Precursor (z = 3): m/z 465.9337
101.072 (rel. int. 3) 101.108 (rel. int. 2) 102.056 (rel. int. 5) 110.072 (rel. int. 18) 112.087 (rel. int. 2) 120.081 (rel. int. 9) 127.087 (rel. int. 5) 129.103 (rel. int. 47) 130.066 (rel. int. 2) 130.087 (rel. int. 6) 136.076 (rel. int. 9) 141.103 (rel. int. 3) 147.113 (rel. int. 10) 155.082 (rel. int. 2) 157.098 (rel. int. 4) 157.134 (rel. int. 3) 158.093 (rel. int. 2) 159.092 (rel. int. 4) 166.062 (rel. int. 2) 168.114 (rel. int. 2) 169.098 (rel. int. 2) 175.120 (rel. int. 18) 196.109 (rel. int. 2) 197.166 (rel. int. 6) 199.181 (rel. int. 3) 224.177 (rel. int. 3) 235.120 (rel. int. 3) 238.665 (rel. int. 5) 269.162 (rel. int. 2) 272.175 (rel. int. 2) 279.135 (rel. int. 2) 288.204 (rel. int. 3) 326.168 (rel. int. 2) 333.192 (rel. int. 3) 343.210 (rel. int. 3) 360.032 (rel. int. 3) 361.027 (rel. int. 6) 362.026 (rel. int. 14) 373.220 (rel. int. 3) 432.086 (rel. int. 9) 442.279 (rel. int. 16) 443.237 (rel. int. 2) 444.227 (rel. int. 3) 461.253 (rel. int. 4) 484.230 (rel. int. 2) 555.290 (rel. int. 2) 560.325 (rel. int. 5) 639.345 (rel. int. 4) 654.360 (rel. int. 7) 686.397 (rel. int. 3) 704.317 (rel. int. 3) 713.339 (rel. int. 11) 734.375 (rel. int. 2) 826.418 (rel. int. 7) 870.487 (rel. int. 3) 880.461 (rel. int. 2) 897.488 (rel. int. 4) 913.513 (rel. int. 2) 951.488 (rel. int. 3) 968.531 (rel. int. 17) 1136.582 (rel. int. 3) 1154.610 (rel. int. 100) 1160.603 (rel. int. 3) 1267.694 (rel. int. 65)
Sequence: KLWASRPDVPAR
Confidence: 0.99
Other candidates: none
Modified residues: none
Chemical formula: C63H102N20O16
Precursor mass error: +0.7 ppm
Share of listed intensity explained: 49%
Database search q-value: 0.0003
Precursor neutral mass: 1394.779 Da
Order not fixed by the main ion series: S5-R6, P7-D8, P10-A11
Peak annotations: y1 (175.120) | y3 (343.210) | y4 (442.279) | y6 (654.360) | y8 (897.488) | y9 (968.531) | y10 (1154.610) | y11 (1267.694) | y1-NH3 (158.093) | y8-NH3 (880.461) | b2-H2O (224.177) | a1 (101.108) | int PA-CO (141.103) | int PA (169.098) | imm. R-NH3 (112.087) | imm. W (159.092)

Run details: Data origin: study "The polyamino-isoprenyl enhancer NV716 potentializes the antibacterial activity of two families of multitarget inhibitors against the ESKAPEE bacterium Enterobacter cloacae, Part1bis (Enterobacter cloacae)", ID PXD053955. The sample derives from Enterobacter cloacae. The sample: strain: ATCC 23355; material: cell lysate; extract: streptavidin enrichment of click-labelled proteins. Peptides were produced with trypsin as the protease. For these measurements the instrument was Q Exactive Plus. Fragments with a clear isotope pattern were recalculated as singly charged ions.